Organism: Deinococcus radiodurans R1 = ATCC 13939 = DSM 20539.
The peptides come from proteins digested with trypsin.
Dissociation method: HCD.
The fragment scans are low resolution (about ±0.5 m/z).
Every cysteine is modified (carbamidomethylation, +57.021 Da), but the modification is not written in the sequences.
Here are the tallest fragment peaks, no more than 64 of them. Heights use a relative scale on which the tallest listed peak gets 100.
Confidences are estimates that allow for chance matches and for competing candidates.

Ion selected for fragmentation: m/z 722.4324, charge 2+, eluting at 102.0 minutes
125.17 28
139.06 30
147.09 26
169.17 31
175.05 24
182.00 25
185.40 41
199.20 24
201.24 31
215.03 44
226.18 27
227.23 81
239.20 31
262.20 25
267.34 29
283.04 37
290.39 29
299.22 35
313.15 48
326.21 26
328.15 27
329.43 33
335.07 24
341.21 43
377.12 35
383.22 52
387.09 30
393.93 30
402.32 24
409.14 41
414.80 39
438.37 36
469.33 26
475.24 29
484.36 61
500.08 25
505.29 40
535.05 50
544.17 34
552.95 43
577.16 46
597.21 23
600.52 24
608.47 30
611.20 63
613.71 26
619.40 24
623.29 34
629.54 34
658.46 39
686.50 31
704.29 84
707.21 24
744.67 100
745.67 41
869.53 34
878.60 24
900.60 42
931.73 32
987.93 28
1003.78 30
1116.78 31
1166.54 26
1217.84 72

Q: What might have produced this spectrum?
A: {"LLTESGVPFVLLR": "very high"}

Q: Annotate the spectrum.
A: 175.05 = y1 | 199.20 = a2 | 227.23 = b2 | 328.15 = b3 | 544.17 = b5 | 600.52 = y11-H2O 2+ | 629.54 = y5-H2O | 744.67 = y6 | 745.67 = y6 isotope | 900.60 = y8 | 987.93 = y9 | 1116.78 = y10 | 1217.84 = y11

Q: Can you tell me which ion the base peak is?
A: The m/z 744.67 peak is y6, meaning the last 6 residues (PFVLLR), charge 1+.

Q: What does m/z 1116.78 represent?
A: The signal at m/z 1116.78 is annotated y10: the last 10 residues (ESGVPFVLLR), charge 1+.